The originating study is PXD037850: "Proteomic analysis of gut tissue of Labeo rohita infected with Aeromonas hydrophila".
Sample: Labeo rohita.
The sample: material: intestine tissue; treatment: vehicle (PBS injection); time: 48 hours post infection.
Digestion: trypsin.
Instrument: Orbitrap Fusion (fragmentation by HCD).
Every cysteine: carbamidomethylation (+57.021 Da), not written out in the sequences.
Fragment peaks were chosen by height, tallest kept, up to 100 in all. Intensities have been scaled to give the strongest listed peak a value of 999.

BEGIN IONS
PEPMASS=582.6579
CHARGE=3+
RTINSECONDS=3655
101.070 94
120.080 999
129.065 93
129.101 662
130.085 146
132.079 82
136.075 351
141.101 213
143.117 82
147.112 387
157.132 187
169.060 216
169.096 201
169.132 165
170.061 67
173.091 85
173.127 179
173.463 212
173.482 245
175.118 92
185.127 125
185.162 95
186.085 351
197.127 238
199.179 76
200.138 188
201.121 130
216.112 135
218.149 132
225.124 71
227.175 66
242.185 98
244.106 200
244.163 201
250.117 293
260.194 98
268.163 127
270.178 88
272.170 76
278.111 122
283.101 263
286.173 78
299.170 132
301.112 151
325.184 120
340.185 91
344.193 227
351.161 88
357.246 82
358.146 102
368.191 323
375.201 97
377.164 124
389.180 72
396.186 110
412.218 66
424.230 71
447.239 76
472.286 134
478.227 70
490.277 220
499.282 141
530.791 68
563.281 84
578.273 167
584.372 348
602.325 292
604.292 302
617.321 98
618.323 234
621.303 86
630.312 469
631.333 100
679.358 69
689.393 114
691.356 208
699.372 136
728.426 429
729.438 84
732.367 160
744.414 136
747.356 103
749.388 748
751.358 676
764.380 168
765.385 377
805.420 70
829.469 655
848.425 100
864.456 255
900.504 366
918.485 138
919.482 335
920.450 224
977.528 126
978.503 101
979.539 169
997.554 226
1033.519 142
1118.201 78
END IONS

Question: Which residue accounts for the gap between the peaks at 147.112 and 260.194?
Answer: Subtraction gives 113.082, which matches the residue mass of leucine or isoleucine (L/I) (113.084).

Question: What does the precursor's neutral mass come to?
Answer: 1744.952 Da, obtained as 3 × (m/z − 1.00728).

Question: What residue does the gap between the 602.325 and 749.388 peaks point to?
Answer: The distance between the peaks is 147.063, which fits the residue mass of phenylalanine (F), 147.068.

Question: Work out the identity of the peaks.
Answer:
* 147.112 = y1
* 260.194 = y2
* 244.163 = y4 2+
* 584.372 = y5
* 728.426 = y7
* 829.469 = y8
* 900.504 = y9
* 997.554 = y10
* 499.282 = y10 2+
* 278.111 = b2
* 602.325 = b5
* 749.388 = b6
* 375.201 = b6 2+
* 630.312 = b12 2+
* 129.101 = y1-H2O
* 130.085 = y1-NH3
* 242.185 = y2-H2O
* 979.539 = y10-H2O
* 490.277 = y10-H2O 2+
* 389.180 = b3-NH3
* 732.367 = b6-NH3
* 250.117 = a2
* 325.184 = int PNI
* 344.193 = int PVF
* 412.218 = int SPNI
* 472.286 = int KPVF
* 120.080 = immonium F
* 136.075 = immonium Y

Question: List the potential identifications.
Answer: NYKPVFPATGSPNILK (0.99)
Probably mixed in: GWNILTNSEK [z=2] - b2 244.106, b3 358.146, y5 578.273, y6 691.356, y8 918.485